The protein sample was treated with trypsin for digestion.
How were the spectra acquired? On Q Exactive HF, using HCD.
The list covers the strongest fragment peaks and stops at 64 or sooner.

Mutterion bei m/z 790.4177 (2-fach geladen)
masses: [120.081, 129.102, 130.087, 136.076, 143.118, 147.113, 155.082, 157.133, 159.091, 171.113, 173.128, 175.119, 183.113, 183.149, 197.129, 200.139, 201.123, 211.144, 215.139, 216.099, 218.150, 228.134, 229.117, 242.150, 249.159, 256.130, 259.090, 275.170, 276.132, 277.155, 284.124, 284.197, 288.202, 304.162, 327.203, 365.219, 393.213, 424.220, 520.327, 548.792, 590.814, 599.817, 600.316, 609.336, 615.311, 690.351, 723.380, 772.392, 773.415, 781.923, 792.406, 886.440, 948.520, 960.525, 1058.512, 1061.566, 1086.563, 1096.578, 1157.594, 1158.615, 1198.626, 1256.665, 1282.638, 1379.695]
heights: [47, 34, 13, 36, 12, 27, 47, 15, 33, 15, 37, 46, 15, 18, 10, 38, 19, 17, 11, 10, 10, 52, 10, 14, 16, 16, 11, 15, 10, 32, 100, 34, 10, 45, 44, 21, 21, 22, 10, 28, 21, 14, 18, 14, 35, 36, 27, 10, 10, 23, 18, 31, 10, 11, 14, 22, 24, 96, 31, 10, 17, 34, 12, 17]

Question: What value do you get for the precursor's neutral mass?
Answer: 1578.821 Da = 2 × (m/z − 1.00728).

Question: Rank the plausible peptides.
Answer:
#1 SIPGEPLYNYASIR | 90%

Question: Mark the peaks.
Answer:
| m/z | ion |
|---|---|
| 284.124 | int(PGE) |
| 1096.578 | y9 |
| 175.119 | y1 |
| 173.128 | a2 |
| 136.076 | immonium Y |
| 690.351 | y12^2 |
| 886.440 | y7 |
| 548.792 | y9^2 |
| 723.380 | y6 |
| 201.123 | b2 |
| 1379.695 | y12 |
| 183.113 | b2-H2O |
| 609.336 | y5 |
| 1282.638 | y11 |
| 288.202 | y2 |

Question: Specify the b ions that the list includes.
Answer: b2.

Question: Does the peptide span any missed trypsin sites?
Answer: It has none.

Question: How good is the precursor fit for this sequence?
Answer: The calculated value is m/z 790.4094, and the resulting error is +10.5 ppm.